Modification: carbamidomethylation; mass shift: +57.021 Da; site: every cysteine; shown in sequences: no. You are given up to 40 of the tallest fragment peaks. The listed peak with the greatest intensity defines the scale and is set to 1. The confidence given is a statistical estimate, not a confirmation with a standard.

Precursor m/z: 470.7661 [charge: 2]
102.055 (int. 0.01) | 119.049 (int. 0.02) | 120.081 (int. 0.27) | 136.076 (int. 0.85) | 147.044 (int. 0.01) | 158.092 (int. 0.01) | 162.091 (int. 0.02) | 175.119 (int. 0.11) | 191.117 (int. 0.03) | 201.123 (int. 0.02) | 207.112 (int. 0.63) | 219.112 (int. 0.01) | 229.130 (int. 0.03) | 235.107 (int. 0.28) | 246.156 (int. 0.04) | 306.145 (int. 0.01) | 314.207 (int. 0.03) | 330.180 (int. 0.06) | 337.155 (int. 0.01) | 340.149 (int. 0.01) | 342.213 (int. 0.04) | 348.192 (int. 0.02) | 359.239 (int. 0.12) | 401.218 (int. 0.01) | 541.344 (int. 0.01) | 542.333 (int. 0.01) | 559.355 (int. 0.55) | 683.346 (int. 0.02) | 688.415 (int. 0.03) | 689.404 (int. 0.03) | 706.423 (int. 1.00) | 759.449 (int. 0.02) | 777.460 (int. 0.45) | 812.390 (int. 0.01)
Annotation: {"175.119": "y1 +R", "246.156": "y2 +A", "359.239": "y3 +L", "559.355": "y5 +SL", "706.423": "y6 +F", "777.460": "y7 +A", "235.107": "b2 +YA", "158.092": "y1-NH3", "229.130": "y2-NH3", "342.213": "y3-NH3", "541.344": "y5-H2O", "542.333": "y5-NH3", "688.415": "y6-H2O", "689.404": "y6-NH3", "759.449": "y7-H2O", "207.112": "a2", "191.117": "int AF-CO", "201.123": "int SL", "219.112": "int AF", "306.145": "int AFS", "314.207": "int SLL", "330.180": "int FSL-H2O", "348.192": "int FSL", "120.081": "imm F", "136.076": "imm Y"}
Likeliest peptide: YAFSLLAR
Est. probability: 99%
Also possible: n/a
PTMs: none; Share of listed intensity explained: 97%; Cleavages seen: 6 of 7; Observed mass: 939.518 Da; Stretches of unproven order: S4-L5

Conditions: Experimental condition: material: cells. Enzyme used for proteolysis: trypsin. Source instrument: Orbitrap Fusion Lumos.